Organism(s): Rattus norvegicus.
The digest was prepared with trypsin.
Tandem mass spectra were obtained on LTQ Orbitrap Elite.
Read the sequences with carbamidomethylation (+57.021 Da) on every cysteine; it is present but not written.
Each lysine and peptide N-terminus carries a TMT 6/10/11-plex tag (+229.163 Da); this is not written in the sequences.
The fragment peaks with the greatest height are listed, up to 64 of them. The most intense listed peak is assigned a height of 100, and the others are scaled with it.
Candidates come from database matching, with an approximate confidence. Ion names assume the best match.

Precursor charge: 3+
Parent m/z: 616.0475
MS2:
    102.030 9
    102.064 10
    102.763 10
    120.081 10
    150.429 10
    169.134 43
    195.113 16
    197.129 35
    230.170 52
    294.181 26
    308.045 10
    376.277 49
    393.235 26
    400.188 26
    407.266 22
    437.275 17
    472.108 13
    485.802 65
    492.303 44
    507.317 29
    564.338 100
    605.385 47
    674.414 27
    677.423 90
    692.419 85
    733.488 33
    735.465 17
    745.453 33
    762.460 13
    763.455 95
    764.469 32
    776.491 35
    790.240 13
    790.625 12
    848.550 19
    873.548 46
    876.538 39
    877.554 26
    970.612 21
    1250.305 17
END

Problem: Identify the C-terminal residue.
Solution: K, lysine.

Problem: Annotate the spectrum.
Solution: 564.338 [y3]; 763.455 [b5]; 677.423 [y4]; 692.419 [b4]; 485.802 [y7 2+]; 230.170 [cleaved tag]; 376.277 [y1]; 605.385 [b3]; 873.548 [y6]; 492.303 [b2]; 169.134 [int. PV-CO]; 876.538 [b6]; 197.129 [int. PV]; 776.491 [y5]; 745.453 [b5-H2O]; 507.317 [y2]; 674.414 [b4-H2O]; 294.181 [int. PPV]; 393.235 [b1]; 407.266 [int. IPPV]; 848.550 [a6]; 735.465 [a5]; 437.275 [y6 2+]; 195.113 [int. PP]

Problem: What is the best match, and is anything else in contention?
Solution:
* YVISAIPPVLGMK - 99%

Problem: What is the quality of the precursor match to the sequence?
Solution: The expected m/z is 616.0474, making the error +0.2 ppm.

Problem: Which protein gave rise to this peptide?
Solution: Amine oxidase [flavin-containing] B (Maob, P19643), residues 259 to 271.

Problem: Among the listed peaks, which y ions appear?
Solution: y1, y2, y3, y4, y5, y6 and y7.